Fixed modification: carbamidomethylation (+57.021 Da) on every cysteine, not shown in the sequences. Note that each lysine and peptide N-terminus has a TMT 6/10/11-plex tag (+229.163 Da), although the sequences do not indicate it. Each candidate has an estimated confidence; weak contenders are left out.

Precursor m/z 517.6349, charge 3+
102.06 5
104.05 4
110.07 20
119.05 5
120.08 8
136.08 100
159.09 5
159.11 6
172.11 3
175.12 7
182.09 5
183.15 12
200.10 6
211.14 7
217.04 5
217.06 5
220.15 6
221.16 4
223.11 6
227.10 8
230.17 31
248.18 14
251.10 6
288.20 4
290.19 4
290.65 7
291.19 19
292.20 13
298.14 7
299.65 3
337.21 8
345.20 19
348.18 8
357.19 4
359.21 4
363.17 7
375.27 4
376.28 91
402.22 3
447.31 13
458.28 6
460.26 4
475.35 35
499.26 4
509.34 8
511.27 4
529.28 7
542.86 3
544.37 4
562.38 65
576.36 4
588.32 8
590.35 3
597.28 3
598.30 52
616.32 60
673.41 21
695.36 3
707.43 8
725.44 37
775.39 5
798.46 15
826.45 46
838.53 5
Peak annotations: 136.08 Imm-Y; 183.15 internal PL-CO; 211.14 internal PL; 223.11 internal YS-CO; 230.17 cleaved tag; 251.10 internal YS; 345.20 b1; 376.28 y1; 475.35 y2; 511.27 b3-H2O; 529.28 b3; 544.37 y3-H2O; 562.38 y3; 588.32 a4; 598.30 b4-H2O; 616.32 b4; 695.36 b5-H2O; 707.43 y4-H2O; 725.44 y4; 798.46 a6; 826.45 b6; 838.53 y5
Leading candidate: DPSSPLYSVK
Est. probability: 99%
Runners-up: nothing close
Mods: only the fixed ones; Elemental formula: C65[13C]8H117N13[15N]2O21; Theoretical neutral mass: 1549.8758 Da; Precursor mass error: +4.6 ppm; Bonds covered: 8 of 9; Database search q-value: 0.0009; Stretches of unproven order: P2-S3

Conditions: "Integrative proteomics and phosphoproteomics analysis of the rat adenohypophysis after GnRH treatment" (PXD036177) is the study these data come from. Organism of origin: Rattus norvegicus. Recorded for this sample: material: adenohypophysis; multiplexed conditions: negative control and GnRH (gonadorelin) treated. The digest was prepared with trypsin. Peptides were fragmented with HCD and the spectra were recorded on Q Exactive HF.